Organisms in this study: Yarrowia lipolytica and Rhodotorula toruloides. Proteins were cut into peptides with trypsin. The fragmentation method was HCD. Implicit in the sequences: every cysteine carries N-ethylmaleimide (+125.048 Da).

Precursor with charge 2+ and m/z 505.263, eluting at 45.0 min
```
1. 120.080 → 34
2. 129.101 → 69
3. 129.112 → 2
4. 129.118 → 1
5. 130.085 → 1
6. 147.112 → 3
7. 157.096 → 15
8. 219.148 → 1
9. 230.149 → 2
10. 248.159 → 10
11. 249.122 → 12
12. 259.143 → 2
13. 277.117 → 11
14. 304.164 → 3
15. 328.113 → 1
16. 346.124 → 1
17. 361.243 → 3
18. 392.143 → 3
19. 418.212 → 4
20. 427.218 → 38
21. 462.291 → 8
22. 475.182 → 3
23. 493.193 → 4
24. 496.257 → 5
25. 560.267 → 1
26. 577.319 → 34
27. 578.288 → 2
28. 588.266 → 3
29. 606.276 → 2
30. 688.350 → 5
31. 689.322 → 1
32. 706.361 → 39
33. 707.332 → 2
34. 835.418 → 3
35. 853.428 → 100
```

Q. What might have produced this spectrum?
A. {"GVFEDTITK": "99%"}

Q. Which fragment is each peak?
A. 120.08 = imm(F), 129.10 = a(2), 130.09 = y(1)-NH3, 147.11 = y(1), 157.10 = b(2), 230.15 = y(2)-H2O, 248.16 = y(2), 249.12 = int FE-CO, 277.12 = int FE, 304.16 = b(3), 328.11 = int EDT-H2O, 346.12 = int EDT, 361.24 = y(3), 392.14 = int FED, 418.21 = y(7)-H2O++, 427.22 = y(7)++, 462.29 = y(4), 493.19 = int FEDT, 496.26 = precursor-H2O++, 577.32 = y(5), 688.35 = y(6)-H2O, 706.36 = y(6), 835.42 = y(7)-H2O, 853.43 = y(7)

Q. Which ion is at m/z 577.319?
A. m/z 577.319, ion y(5), the last 5 residues (DTITK), charge 1+.

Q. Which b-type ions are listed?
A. b2 and b3.

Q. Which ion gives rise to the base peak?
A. m/z 853.428: y(7), the last 7 residues (FEDTITK), charge 1+.

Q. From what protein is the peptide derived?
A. glycine dehydrogenase (aminomethyl-transferring) (Rt10032_c09g3823, A0A511KIS4, Rhodotorula toruloides), residues 756 to 764; number of other genes with the same peptide: 2.